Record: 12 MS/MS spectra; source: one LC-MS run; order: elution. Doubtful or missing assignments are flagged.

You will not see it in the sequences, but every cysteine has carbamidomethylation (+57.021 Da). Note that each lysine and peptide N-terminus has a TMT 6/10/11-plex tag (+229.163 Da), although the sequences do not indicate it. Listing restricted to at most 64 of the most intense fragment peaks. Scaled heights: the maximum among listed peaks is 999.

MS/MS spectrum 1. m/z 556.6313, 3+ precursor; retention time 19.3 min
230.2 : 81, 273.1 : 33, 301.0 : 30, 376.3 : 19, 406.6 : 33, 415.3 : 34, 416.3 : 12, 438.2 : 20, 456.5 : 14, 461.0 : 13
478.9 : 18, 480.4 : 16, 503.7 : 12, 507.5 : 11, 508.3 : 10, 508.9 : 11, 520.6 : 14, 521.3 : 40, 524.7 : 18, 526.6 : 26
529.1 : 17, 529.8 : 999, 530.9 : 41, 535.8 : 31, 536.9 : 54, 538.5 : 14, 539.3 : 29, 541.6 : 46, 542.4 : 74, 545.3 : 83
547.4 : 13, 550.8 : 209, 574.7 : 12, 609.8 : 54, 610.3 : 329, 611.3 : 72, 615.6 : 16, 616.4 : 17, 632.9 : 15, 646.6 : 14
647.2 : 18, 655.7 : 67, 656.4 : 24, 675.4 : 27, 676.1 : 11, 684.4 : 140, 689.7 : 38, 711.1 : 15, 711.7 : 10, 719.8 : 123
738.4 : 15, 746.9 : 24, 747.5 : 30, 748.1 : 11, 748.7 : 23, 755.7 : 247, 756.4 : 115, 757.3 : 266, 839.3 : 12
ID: AHGDTQHCRK
How sure: confident
Modified residues: only the fixed ones | Chemical formula: C63[13C]8H116N22[15N]2O20S | Error: -0.4 ppm
Annotated peaks: 529.8 y6²⁺; 610.3 b4; 550.8 parent-H2O³⁺; 684.4 y9²⁺; 611.3 b4 M+1; 415.3 y4²⁺; 273.1 a1; 301.0 b1; 438.2 b2

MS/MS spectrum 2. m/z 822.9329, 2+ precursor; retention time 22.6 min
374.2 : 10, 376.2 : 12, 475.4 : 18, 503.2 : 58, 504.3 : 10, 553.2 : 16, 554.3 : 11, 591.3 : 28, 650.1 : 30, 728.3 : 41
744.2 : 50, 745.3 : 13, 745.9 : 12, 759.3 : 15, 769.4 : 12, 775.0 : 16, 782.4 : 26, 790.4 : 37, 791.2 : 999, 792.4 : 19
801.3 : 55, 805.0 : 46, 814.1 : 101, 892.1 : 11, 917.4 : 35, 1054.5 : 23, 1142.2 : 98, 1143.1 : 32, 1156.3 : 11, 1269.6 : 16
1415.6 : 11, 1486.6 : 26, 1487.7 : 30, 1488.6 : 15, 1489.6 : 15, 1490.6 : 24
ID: GSEPSTEHSQK
How sure: confident
Modified residues: only the fixed ones | Chemical formula: C63[13C]8H115N17[15N]2O25 | Error: -0.5 ppm
Annotated peaks: 814.1 parent-H2O²⁺; 503.2 b3; 728.3 y4; 917.4 b7; 591.3 y3; 1054.5 b8; 1269.6 b10; 374.2 b2

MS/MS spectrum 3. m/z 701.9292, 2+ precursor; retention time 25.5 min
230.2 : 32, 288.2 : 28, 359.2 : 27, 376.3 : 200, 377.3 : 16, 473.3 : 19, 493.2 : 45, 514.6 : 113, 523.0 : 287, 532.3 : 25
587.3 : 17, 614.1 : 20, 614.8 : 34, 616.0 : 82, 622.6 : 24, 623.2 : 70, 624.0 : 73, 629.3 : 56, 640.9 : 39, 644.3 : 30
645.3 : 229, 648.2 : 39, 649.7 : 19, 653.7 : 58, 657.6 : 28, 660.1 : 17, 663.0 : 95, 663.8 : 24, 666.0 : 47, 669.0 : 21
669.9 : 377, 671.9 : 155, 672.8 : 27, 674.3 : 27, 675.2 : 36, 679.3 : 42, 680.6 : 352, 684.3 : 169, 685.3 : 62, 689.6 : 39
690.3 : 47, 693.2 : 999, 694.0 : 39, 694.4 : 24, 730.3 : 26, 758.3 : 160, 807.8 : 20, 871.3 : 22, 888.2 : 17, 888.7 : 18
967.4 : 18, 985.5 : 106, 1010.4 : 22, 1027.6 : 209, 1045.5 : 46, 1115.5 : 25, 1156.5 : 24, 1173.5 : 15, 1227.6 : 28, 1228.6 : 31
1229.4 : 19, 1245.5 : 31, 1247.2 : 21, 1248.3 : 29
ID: ERNELRK
How sure: probable
Modified residues: only the fixed ones | Chemical formula: C54[13C]8H109N17[15N]2O17 | Error: -1.4 ppm
Annotated peaks: 693.2 parent-H2O²⁺; 523.0 y6²⁺; 645.3 y3; 1027.6 b6; 376.3 y1; 758.3 b4; 629.3 b3; 730.3 a4; 532.3 y2; 871.3 b5; 377.3 y1 M+1

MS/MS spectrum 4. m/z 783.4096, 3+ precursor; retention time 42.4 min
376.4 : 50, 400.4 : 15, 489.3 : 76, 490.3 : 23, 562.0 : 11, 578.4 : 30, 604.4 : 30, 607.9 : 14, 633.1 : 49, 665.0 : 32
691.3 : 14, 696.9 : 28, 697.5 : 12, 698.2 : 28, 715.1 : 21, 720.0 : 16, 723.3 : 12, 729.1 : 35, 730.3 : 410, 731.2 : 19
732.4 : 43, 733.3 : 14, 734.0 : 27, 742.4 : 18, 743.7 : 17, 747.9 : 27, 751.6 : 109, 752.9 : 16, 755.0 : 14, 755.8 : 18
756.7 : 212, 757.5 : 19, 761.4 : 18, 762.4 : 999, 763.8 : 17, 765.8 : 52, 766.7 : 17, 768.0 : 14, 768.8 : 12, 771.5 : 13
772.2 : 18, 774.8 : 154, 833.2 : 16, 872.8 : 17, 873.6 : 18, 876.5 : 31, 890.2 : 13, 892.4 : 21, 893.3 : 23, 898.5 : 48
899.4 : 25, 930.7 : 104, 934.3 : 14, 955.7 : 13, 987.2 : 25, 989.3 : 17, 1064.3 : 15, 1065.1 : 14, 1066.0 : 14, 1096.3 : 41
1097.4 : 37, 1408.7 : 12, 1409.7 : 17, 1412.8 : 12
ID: KM(+15.99)ETSYNQCQDLK
How sure: probable
Modified residues: oxidation on M2 | Chemical formula: C91[13C]12H169N22[15N]3O32S2 | Error: -2.2 ppm
Annotated peaks: 930.7 b11²⁺; 489.3 y2; 376.4 y1; 732.4 y4; 729.1 b8²⁺; 665.0 b7²⁺; 604.4 y3; 987.2 b12²⁺; 490.3 y2 M+1; 892.4 y5; 733.3 y4 M+1

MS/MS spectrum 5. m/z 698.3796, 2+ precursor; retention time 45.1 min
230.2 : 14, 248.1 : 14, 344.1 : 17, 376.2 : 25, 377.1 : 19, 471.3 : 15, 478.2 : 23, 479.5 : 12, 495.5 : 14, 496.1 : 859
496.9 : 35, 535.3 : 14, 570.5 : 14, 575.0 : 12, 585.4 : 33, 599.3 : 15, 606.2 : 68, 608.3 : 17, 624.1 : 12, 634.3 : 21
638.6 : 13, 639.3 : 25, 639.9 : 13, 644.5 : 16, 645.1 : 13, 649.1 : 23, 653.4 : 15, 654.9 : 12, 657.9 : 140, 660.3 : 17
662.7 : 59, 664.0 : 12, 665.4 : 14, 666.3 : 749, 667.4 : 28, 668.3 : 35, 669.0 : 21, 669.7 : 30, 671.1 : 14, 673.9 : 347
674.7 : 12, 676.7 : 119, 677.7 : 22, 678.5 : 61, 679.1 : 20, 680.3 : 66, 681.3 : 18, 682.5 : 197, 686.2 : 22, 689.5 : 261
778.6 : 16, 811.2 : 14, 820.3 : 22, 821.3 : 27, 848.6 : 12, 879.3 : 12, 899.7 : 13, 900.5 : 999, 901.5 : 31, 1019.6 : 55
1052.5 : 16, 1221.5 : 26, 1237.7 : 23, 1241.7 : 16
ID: NLQSLDPSHR
How sure: likely
Annotated peaks: 900.5 b6; 496.1 y4; 689.5 parent-H2O²⁺; 585.4 b3; 901.5 b6 M+1; 1221.5 b9; 478.2 y4-H2O

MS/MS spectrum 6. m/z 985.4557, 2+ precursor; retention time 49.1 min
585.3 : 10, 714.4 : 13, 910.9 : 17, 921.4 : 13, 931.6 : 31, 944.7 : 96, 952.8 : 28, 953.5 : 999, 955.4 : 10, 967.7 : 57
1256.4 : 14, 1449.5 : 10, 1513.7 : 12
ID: NIQETCM(+15.99)SQTGWNR
How sure: possible
Annotated peaks: 714.4 b4; 585.3 b3

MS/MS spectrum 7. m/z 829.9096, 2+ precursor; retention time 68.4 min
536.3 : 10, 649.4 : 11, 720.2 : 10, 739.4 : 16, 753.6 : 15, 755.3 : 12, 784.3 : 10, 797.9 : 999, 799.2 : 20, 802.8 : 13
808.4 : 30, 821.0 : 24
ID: M(+15.99)CCELALCK
How sure: probable
Modified residues: oxidation on M1 | Chemical formula: C62[13C]8H121N15[15N]2O20S4 | Error: -1.2 ppm
Annotated peaks: 808.4 b4-H2O; 821.0 parent-H2O²⁺

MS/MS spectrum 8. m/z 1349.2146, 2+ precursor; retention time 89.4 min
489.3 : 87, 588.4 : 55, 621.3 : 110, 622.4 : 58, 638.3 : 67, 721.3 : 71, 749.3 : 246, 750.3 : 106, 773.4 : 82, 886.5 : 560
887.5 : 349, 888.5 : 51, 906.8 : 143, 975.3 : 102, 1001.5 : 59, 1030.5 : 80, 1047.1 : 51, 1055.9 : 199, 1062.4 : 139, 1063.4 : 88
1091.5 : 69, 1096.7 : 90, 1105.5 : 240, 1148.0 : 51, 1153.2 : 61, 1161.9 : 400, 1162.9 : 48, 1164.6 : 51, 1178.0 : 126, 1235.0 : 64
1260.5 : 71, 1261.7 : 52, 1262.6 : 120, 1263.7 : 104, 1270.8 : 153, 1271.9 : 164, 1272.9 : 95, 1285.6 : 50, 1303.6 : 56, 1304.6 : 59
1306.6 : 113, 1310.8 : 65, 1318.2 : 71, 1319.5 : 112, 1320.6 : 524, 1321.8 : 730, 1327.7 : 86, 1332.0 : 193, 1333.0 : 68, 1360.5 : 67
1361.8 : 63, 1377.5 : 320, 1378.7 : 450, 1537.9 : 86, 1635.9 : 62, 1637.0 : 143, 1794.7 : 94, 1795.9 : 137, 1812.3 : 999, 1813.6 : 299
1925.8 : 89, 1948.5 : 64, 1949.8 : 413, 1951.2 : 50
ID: NYNQPSEVTDRYDLGQVIK
How sure: confident
Modified residues: only the fixed ones | Chemical formula: C113[13C]8H191N29[15N]2O38 | Error: -1.1 ppm
Annotated peaks: 886.5 y6; 1320.6 y9; 887.5 y6 M+1; 1377.5 b10; 749.3 b4; 1062.4 b7; 1178.0 y18²⁺; 1262.6 b9; 621.3 b3; 750.3 b4 M+1; 1263.7 b9 M+1; 975.3 y15²⁺; 1794.7 b13-NH3; 1063.4 b7 M+1; 489.3 y2 or b2-H2O; 773.4 y5; 721.3 a4; 1360.5 b10-NH3; 1635.9 y12; 1001.5 y7; 622.4 b3 M+1; 1303.6 y9-NH3; 588.4 y3; 1164.6 y8

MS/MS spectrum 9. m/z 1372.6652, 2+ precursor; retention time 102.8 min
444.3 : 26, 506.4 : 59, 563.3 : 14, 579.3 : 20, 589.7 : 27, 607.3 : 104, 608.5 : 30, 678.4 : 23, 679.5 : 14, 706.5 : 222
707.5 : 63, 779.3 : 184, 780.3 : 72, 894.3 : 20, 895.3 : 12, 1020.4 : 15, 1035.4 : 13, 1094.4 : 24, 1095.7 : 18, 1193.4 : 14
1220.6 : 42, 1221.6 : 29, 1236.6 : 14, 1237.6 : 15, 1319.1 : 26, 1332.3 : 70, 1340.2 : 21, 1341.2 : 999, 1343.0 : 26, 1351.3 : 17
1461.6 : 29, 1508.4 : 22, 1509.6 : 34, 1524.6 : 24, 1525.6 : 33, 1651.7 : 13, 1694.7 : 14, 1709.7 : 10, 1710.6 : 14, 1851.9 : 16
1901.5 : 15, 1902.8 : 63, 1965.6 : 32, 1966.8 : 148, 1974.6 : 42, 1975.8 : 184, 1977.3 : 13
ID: ITYVPMTGGAPSM(+15.99)VTVDGTDTETR
How sure: probable
Modified residues: oxidation on M13 | Chemical formula: C113[13C]4H191N28[15N]O42S2 | Error: -3.2 ppm
Annotated peaks: 706.5 b4; 779.3 y7; 607.3 b3; 780.3 y7 M+1; 707.5 b4 M+1; 506.4 y4; 1220.6 b10; 608.5 b3 M+1; 1221.6 b10 M+1; 444.3 b2; 1094.4 y10; 1524.6 y14; 678.4 a4; 894.3 y8; 579.3 a3; 895.3 y8 M+1

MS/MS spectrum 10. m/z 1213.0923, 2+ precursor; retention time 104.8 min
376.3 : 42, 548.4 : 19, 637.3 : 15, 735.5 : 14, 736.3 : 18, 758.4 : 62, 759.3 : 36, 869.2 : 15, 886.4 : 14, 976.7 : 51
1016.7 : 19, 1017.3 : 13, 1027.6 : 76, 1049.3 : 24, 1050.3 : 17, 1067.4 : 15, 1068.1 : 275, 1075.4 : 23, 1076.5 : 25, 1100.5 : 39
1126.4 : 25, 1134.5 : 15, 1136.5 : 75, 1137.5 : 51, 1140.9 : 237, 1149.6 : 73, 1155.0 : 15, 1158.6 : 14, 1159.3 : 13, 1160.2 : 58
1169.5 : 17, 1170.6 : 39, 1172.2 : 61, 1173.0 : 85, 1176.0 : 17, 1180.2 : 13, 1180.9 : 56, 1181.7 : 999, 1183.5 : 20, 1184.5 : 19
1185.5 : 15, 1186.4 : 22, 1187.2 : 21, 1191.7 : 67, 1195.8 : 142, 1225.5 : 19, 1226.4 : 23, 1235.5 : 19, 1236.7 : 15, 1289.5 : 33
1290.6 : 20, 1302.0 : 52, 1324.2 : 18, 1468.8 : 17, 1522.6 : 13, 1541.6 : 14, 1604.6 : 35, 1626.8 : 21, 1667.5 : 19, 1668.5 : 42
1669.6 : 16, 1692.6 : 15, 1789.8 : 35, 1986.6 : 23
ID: M(+15.99)MEYGTTMVSYQPLGDK
How sure: likely
Runners-up: MM(+15.99)EYGTTMVSYQPLGDK, unlikely
Annotated peaks for the leading candidate: 1136.5 y8; 758.4 y5; 1137.5 y8 M+1; 376.3 y1; 759.3 y5 M+1; 1289.5 b9; 1049.3 y7; 1290.6 b9 M+1; 1050.3 y7 M+1; 886.4 y6

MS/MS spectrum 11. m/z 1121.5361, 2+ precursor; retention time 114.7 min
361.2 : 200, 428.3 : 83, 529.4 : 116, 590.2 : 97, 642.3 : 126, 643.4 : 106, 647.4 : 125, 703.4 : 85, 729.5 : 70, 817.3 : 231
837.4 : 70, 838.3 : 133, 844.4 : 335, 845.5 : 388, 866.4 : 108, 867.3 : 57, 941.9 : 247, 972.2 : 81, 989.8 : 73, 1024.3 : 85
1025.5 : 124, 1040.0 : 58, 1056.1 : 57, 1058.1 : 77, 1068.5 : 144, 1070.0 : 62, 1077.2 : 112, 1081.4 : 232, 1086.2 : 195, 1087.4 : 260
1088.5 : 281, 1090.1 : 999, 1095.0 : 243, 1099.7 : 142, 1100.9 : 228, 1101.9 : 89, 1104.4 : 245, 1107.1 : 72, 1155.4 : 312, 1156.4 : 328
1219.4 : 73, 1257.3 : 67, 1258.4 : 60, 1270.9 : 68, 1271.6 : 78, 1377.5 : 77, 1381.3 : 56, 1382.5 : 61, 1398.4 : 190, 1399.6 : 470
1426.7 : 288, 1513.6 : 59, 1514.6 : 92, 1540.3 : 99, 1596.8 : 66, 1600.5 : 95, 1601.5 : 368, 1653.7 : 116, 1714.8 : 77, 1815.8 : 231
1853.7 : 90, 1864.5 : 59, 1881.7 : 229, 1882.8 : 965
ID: MPAISDQDMSAYLAEQSR
How sure: confident
Modified residues: only the fixed ones | Chemical formula: C91[13C]4H153N24[15N]O33S2 | Error: -1.4 ppm
Annotated peaks: 844.4 b6; 1155.4 y10; 1087.4 b8; 941.9 y17²⁺; 1881.7 y17; 361.2 b1; 1398.4 y12; 642.3 b4; 529.4 b3; 866.4 y7; 590.2 y5; 1600.5 y14; 1024.3 y9; 703.4 y6; 729.5 b5; 1513.6 y13; 867.3 y7 M+1

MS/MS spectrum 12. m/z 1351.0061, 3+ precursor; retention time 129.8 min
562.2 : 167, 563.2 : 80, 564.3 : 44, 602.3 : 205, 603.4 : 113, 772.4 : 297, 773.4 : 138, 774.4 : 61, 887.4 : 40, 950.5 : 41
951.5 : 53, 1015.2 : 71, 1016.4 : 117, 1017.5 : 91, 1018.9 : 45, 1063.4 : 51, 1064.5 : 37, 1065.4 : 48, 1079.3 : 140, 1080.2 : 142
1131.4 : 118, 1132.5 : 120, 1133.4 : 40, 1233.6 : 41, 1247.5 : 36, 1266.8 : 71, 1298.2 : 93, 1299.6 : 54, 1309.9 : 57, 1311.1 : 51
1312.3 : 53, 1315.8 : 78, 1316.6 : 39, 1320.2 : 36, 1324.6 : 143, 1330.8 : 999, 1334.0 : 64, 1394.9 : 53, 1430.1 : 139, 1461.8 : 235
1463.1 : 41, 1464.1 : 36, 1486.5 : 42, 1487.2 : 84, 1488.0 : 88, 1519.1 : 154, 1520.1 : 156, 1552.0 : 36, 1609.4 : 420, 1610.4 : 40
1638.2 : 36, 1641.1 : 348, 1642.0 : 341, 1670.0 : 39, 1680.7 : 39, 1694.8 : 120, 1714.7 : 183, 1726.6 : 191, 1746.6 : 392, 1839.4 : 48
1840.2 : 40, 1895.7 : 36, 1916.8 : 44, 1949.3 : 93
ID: CGDGAFLLTTTPRPVIVEPM(+15.99)EQFDDEDGLPEK
How sure: probable
Modified residues: oxidation on M20 | Chemical formula: C172[13C]8H282N40[15N]2O59S2 | Error: -1.1 ppm
Annotated peaks: 772.4 y5; 602.3 y3; 562.2 b3; 1079.3 b18²⁺; 773.4 y5 M+1; 1131.4 y8; 1016.4 y7; 1017.5 y7 M+1; 563.2 b3 M+1; 1063.4 b8; 950.5 b7; 887.4 y6; 1064.5 b8 M+1; 1247.5 b10-H2O

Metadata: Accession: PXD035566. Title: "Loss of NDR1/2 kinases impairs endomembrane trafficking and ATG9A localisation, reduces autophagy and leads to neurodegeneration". Species sampled: Mus musculus. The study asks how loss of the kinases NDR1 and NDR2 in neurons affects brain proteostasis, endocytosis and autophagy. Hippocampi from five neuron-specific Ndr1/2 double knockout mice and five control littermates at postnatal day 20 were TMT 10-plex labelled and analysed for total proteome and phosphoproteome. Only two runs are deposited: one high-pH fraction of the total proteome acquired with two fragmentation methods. Recorded for this sample: strain: C57BL/6J background; material: hippocampus; time: postnatal day 20; extract: total proteome (phospho-enrichment flow-through), high-pH reversed-phase fraction; tmt mix: 5 control and 5 Ndr1/2 double knockout hippocampi; fraction: high-pH fraction 4. Peptides were produced with trypsin as the protease. Tandem mass spectra were obtained on Orbitrap Eclipse by means of CID fragmentation. Fragments were measured at unit resolution, so match them within 0.5 m/z.